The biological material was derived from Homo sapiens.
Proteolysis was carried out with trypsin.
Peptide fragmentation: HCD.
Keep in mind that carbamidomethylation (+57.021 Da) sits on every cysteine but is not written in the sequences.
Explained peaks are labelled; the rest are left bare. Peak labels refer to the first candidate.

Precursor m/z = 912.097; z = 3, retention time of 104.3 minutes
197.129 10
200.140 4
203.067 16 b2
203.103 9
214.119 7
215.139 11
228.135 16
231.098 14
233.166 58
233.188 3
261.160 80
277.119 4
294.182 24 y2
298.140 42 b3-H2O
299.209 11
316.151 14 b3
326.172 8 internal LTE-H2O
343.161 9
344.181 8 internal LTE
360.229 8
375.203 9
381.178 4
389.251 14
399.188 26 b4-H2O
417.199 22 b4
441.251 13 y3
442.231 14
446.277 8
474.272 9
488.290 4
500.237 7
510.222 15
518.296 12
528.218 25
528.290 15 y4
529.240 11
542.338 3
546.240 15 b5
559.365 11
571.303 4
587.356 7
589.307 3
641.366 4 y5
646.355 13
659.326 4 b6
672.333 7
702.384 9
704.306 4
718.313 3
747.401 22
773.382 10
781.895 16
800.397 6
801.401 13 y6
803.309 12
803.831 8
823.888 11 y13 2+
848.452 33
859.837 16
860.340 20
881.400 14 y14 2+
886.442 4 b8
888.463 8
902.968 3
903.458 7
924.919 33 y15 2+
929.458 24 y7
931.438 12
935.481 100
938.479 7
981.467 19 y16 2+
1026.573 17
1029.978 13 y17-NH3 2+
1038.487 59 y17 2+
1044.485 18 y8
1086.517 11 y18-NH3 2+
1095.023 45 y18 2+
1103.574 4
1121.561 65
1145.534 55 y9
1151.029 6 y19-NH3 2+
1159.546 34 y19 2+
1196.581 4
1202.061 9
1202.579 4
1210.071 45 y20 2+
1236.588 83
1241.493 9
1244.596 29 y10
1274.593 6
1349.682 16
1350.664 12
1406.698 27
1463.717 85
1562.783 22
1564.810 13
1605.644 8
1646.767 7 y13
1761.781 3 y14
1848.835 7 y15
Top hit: DSLTEINLSDCNKVTDQCLSFFK
Posterior probability: 99%
Bond coverage: 18 of 22 | From protein: Lysine-specific demethylase 2B (KDM2B, Q8NHM5) | Protein positions: 1268-1290 | Organism: Homo sapiens | Measured neutral mass: 2733.269 Da | Order taken from the database: D1-S2, C11-K13, F22-K23